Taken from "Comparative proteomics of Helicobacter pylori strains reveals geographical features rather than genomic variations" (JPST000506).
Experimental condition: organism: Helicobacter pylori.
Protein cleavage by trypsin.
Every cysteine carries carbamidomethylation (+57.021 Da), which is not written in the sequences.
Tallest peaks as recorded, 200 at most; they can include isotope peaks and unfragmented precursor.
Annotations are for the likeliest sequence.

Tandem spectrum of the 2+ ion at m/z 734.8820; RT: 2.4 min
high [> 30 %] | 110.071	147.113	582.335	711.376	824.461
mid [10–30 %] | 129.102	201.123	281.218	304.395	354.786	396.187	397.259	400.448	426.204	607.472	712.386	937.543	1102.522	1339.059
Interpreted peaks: 110.071 Imm-H; 129.102 y1-H2O; 147.113 y1; 201.123 b2; 397.259 y3; 582.335 y5; 711.376 y6; 824.461 y7; 937.543 y8
Call: LSGNCLIENAHIK 0.99
Chemical formula: C62H105N19O20S
Theoretical neutral mass: 1467.7504 Da
Bonds covered: 7 of 12
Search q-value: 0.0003
Precursor neutral mass: 1467.749 Da